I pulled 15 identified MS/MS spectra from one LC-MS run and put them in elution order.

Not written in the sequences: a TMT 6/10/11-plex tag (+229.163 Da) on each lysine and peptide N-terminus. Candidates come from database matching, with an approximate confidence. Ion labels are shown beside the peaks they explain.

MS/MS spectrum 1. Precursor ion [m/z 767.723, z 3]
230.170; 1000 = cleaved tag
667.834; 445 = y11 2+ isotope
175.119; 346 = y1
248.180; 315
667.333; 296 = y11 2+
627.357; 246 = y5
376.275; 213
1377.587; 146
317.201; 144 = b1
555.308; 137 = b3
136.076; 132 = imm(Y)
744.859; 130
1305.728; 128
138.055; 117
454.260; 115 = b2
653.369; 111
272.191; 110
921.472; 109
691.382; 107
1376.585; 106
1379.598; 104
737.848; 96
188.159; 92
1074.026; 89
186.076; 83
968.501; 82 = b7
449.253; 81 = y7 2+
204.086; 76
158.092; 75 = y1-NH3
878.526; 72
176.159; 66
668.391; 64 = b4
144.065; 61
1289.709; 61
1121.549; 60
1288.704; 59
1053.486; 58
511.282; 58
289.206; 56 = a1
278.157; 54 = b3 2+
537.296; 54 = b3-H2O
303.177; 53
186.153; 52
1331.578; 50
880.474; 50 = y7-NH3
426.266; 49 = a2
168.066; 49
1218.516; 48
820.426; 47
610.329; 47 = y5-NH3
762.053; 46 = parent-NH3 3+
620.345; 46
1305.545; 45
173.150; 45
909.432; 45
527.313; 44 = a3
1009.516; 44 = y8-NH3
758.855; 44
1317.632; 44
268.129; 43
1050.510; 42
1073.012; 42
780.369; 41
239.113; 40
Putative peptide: SHTIQGDSGYENRPLQNR (confidence 0.90)
Modifications: only the fixed ones; Neutral mass: 2300.147 Da; Order taken from the database: Q5-D7, S8-E11, N12-R13, P14-N17

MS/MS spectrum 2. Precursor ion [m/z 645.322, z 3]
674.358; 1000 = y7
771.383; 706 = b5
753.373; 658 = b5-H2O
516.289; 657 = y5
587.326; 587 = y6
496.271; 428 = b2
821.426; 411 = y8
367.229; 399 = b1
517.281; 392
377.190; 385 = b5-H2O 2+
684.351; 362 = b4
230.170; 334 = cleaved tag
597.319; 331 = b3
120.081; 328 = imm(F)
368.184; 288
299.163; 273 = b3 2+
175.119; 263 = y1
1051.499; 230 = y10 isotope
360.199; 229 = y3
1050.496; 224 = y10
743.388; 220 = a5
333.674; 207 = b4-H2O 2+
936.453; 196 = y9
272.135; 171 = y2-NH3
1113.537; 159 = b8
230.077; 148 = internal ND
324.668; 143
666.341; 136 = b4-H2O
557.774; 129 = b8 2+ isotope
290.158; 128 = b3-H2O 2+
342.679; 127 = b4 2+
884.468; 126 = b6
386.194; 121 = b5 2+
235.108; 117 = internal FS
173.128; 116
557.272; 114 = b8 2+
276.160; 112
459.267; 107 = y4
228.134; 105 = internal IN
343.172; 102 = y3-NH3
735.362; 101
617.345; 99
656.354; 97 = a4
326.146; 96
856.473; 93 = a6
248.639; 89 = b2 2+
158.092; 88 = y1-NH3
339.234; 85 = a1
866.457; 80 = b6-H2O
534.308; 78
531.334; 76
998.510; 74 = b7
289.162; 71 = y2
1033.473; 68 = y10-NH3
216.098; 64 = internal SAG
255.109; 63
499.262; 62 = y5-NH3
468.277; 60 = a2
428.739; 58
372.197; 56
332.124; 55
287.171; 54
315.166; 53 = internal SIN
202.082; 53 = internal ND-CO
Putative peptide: HETSSINDFSAGVANR (confidence 0.99)
Modifications: only the fixed ones; Neutral mass: 1932.944 Da; Order taken from the database: none

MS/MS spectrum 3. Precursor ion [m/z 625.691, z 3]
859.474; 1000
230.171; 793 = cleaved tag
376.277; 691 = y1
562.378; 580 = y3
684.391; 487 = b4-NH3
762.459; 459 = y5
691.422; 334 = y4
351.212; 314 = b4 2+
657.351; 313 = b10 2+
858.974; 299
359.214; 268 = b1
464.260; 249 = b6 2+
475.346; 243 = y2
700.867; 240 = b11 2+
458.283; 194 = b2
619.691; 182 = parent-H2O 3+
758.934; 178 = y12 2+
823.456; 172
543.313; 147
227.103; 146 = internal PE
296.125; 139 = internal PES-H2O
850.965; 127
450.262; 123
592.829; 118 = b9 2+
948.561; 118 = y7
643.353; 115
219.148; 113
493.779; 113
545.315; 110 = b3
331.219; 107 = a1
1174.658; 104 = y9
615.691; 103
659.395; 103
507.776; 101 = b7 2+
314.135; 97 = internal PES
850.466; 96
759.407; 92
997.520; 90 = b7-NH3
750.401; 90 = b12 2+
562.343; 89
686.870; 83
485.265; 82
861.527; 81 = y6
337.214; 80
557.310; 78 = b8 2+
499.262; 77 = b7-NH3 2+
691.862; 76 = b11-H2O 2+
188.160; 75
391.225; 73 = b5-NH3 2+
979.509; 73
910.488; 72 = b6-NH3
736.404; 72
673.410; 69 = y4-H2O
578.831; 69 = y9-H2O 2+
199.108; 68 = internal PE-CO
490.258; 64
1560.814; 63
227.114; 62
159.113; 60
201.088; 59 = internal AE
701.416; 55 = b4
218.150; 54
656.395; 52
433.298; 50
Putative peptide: EVSRPESVAESVK (confidence 0.99)
Modifications: only the fixed ones; Taxon: Drosophila melanogaster; Neutral mass: 1874.051 Da; Order taken from the database: P5-E6

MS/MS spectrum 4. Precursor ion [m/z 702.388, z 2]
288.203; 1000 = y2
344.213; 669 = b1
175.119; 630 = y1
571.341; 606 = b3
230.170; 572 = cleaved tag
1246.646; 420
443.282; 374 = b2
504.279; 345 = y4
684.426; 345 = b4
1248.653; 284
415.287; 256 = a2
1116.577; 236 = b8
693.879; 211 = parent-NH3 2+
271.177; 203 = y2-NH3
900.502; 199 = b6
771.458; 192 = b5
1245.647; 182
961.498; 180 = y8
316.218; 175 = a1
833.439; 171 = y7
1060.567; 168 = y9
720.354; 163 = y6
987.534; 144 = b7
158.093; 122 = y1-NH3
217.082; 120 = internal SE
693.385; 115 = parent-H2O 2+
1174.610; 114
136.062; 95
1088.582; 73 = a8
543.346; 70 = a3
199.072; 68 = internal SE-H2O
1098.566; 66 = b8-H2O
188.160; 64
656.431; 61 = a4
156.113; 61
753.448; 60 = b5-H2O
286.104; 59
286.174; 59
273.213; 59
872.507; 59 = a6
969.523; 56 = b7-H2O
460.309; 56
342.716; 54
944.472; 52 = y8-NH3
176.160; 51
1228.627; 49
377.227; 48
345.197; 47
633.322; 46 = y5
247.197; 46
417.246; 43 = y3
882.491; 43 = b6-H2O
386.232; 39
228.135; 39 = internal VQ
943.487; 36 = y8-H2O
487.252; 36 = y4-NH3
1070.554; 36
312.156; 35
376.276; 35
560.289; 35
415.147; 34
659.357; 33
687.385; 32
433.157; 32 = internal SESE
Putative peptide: NVQLSESEIR (confidence 0.99)
Modifications: only the fixed ones; Taxon: Drosophila melanogaster; Neutral mass: 1402.761 Da; Order taken from the database: none

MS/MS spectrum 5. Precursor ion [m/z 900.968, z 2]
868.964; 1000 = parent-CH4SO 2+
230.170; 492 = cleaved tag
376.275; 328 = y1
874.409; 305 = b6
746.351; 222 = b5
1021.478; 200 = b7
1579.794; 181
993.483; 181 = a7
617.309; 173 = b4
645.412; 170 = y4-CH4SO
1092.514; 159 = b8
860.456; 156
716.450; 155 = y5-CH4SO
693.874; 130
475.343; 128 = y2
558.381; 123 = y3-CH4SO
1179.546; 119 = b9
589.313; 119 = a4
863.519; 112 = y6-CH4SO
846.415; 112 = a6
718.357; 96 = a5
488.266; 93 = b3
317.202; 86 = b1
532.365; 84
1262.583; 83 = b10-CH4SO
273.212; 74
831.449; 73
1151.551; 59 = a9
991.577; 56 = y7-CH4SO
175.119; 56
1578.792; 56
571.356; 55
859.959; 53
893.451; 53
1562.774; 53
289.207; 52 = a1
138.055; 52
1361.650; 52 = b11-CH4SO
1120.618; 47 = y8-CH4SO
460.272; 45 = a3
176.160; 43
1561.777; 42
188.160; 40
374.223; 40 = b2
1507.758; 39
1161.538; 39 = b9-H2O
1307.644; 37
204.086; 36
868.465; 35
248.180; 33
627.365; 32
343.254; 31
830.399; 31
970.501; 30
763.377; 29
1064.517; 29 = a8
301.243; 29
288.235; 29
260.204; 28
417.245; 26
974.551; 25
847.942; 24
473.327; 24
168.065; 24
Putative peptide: SGNEEQFASM(ox)VK (confidence 0.99)
Modifications: oxidation on M10; Neutral mass: 1799.921 Da; Order taken from the database: none

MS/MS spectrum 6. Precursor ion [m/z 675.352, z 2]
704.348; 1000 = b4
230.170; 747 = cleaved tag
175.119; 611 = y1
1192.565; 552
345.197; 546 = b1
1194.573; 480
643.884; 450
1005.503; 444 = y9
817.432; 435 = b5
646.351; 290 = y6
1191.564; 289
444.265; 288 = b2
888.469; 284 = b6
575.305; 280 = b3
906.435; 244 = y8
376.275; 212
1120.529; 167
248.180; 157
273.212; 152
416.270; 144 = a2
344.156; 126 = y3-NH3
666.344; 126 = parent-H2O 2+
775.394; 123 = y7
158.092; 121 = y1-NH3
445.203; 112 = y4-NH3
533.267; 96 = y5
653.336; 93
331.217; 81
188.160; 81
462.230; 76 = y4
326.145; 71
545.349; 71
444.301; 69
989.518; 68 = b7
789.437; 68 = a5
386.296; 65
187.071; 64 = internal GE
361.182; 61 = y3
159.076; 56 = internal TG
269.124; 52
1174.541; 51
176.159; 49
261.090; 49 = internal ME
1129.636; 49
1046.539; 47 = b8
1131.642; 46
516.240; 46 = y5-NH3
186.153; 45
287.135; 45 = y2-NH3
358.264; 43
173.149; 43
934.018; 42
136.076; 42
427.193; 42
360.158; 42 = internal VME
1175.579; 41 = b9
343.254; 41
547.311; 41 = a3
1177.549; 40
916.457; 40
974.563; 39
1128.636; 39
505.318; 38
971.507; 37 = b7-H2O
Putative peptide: DVMEIATGER (confidence 0.99)
Modifications: only the fixed ones; Taxon: Drosophila melanogaster; Neutral mass: 1348.689 Da; Order taken from the database: none

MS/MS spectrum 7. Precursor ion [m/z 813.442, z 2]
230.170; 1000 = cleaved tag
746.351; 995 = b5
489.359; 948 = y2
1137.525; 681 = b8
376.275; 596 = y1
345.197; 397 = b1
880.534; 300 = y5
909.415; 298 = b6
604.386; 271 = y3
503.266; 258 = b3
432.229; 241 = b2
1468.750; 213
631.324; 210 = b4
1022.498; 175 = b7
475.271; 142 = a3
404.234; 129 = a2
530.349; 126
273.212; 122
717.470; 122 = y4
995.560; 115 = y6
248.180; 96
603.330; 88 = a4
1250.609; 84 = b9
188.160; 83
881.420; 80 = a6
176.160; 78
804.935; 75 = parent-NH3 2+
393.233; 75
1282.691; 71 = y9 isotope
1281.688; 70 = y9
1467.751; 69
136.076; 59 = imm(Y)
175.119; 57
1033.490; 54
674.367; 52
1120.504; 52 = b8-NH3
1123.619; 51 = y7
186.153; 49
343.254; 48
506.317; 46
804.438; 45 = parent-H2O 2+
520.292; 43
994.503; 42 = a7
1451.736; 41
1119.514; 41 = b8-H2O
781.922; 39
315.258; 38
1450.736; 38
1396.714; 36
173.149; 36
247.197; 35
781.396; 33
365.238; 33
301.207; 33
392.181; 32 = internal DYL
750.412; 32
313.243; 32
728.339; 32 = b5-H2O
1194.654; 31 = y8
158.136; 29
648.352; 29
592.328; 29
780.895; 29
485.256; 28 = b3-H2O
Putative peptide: DSAQDYLDIK (confidence 0.99)
Modifications: only the fixed ones; Taxon: Drosophila melanogaster; Neutral mass: 1624.869 Da; Order taken from the database: none

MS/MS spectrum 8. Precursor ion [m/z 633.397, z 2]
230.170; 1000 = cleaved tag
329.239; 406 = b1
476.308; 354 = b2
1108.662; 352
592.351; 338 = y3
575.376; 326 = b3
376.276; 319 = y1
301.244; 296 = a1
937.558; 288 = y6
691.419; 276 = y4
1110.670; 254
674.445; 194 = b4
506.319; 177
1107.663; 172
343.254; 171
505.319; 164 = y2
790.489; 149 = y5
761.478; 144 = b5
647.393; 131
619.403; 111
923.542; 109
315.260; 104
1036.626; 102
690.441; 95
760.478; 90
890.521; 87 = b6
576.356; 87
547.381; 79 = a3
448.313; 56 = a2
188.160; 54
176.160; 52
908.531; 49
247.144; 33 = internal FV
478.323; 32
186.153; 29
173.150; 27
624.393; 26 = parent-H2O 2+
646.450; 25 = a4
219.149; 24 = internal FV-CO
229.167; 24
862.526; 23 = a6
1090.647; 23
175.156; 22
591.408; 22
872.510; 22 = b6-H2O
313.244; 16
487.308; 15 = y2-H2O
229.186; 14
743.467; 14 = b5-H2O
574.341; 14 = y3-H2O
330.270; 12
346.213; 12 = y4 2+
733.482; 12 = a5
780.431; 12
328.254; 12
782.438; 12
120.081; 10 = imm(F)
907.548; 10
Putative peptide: VFVVSEK (confidence 0.98)
Modifications: only the fixed ones; Neutral mass: 1264.779 Da; Order taken from the database: none

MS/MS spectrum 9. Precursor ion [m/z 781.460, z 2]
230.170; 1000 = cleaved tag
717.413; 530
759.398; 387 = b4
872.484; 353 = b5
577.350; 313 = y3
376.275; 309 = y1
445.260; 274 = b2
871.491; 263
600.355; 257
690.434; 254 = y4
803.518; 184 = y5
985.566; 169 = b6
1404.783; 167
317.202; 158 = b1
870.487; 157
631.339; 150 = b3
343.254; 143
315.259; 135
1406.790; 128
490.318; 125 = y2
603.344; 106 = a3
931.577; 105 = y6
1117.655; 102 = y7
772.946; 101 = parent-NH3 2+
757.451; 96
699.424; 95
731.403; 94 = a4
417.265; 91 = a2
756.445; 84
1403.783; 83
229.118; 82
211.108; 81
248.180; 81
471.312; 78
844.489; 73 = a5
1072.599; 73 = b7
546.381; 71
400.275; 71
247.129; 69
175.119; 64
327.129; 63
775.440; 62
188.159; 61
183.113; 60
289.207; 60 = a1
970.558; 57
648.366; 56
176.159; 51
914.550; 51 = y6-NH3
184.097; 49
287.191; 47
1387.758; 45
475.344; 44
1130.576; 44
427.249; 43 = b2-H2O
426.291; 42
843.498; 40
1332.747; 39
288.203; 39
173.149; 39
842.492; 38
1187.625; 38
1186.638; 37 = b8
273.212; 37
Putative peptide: SQWQLLSNK (confidence 0.99)
Modifications: only the fixed ones; Taxon: Drosophila melanogaster; Neutral mass: 1560.905 Da; Order taken from the database: none

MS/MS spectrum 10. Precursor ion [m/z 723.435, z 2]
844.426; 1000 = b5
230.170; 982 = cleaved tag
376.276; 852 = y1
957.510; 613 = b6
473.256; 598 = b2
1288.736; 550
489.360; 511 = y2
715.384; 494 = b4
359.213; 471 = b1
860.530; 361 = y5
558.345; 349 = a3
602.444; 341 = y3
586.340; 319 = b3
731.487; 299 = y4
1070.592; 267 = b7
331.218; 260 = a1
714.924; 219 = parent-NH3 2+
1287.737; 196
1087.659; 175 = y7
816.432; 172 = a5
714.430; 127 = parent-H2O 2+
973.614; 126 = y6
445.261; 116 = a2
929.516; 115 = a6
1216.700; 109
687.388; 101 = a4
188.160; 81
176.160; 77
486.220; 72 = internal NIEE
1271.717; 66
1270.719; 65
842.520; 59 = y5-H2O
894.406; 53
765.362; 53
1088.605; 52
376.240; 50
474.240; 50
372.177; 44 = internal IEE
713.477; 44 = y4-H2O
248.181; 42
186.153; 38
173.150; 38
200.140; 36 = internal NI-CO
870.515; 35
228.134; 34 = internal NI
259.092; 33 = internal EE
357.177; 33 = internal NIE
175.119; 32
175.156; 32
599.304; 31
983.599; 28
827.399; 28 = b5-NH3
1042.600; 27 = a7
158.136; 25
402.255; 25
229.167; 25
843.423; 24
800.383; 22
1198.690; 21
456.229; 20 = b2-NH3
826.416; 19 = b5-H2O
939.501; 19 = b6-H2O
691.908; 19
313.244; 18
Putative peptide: ENIEEIIK (confidence 0.99)
Modifications: only the fixed ones; Taxon: Drosophila melanogaster; Neutral mass: 1444.855 Da; Order taken from the database: none

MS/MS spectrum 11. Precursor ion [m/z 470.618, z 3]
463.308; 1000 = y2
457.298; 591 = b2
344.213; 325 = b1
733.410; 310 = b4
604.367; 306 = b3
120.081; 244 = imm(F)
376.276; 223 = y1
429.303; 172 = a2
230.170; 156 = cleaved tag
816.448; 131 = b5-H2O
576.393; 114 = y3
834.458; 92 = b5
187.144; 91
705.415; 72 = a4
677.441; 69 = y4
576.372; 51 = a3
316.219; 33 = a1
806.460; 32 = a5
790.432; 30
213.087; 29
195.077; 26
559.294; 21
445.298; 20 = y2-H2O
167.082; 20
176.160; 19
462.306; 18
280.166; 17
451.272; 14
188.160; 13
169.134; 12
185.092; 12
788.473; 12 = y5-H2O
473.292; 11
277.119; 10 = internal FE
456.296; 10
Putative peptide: NLFETISK (confidence 0.99)
Modifications: only the fixed ones; Taxon: Drosophila melanogaster; Neutral mass: 1408.832 Da; Order taken from the database: none

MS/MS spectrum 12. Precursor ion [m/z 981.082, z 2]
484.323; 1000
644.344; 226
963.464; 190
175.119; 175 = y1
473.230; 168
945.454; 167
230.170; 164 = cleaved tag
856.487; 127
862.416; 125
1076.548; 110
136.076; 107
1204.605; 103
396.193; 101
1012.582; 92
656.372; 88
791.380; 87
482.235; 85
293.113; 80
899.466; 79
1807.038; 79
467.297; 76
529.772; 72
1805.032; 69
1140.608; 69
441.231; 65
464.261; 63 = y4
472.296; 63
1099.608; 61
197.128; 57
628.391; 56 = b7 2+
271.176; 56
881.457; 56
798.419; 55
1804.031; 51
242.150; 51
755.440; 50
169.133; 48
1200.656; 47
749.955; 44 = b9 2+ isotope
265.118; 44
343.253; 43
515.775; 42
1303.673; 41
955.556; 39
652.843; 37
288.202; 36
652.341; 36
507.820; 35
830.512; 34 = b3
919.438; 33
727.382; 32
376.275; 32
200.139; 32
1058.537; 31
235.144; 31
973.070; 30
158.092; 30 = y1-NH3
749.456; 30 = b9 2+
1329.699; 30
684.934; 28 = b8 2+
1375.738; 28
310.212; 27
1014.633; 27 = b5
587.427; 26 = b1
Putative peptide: KENIALQLEAAFR (confidence 0.90)
Modifications: only the fixed ones; Taxon: Drosophila melanogaster; Neutral mass: 1960.149 Da; Order taken from the database: E2-N3, I4-A5, L6-Q7, A10-F12

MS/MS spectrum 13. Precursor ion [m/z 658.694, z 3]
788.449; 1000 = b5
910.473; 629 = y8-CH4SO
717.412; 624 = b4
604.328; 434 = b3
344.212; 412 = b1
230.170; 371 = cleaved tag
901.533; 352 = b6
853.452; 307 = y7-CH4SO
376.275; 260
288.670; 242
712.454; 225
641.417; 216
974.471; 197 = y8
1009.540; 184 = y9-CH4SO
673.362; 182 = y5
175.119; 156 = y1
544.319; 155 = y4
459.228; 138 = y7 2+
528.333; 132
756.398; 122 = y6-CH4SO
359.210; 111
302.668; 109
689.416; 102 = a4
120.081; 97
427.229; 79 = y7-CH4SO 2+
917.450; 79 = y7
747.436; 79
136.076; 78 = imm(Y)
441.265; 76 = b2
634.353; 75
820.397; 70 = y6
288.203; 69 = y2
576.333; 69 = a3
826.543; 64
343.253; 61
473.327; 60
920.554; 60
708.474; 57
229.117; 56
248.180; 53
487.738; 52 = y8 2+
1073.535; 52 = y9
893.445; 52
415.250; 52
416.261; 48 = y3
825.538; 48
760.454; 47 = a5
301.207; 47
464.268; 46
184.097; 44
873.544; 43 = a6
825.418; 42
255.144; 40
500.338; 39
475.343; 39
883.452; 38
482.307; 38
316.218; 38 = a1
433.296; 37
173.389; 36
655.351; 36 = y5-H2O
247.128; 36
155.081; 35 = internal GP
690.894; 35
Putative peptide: NPYLALVGPM(ox)EQQLR (confidence 0.99)
Modifications: oxidation on M10; Taxon: Drosophila melanogaster; Neutral mass: 1973.060 Da; Order taken from the database: none

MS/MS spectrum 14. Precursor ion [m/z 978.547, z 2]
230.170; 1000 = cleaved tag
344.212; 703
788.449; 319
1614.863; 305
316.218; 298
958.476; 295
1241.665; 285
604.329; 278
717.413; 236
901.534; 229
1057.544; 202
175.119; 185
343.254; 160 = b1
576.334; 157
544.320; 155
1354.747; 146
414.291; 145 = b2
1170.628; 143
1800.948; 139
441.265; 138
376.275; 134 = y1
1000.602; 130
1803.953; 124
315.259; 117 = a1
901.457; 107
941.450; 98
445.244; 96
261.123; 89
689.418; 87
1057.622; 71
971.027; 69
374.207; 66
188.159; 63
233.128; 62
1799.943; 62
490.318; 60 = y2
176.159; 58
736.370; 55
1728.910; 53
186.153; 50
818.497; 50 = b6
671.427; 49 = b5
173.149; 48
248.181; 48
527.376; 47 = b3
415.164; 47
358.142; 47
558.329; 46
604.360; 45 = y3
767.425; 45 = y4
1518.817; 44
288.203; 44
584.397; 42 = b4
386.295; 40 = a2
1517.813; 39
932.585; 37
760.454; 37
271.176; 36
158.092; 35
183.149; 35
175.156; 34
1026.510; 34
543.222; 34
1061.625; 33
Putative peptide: LALGSFIEEYNNK (confidence 0.90)
Modifications: only the fixed ones; Taxon: Drosophila melanogaster; Neutral mass: 1955.079 Da; Order taken from the database: I7-E9
Apparently also in the isolation window: NPYLALVGPMEQQLR [z=2] - y1 175.119, y2 288.203, b2 441.265, y4 544.320, b3 604.329, b4 717.413, b5 788.449, y7 901.457, b6 901.534, y8 958.476, b7 1000.602, y9 1057.544, b8 1057.622, y10 1170.628, y11 1241.665, y12 1354.747, y13 1517.813, y14 1614.863

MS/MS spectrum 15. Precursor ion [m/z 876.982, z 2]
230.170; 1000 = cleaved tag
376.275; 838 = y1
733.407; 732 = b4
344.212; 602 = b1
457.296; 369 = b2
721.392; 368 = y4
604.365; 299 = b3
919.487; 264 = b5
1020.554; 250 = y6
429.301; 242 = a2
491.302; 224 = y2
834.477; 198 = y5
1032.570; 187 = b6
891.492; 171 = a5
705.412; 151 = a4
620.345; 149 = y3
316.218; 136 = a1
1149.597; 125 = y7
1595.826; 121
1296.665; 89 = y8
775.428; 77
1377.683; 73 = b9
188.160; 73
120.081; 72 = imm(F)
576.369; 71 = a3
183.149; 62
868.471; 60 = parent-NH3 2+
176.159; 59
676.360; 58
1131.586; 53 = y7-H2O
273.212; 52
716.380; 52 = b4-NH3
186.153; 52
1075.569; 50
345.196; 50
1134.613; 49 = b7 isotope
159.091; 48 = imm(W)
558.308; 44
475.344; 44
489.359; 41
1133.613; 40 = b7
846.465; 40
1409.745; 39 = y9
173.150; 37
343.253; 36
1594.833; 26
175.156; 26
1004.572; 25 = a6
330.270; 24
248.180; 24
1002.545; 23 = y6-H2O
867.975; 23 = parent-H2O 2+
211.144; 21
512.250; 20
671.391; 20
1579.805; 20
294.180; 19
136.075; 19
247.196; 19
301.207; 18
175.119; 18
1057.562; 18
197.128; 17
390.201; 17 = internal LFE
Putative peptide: NLFEWLTEDK (confidence 0.99)
Modifications: only the fixed ones; Taxon: Drosophila melanogaster; Neutral mass: 1751.949 Da; Order taken from the database: none

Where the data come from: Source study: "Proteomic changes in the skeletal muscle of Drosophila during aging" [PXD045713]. Sample from Drosophila melanogaster. The sample: run type: fraction series; strain: w1118; material: thorax (skeletal muscle), male; mixed conditions: age 1 week and 8 weeks; fraction: 7. Protease: trypsin. Precursors were fragmented using HCD; instrument: Orbitrap Fusion.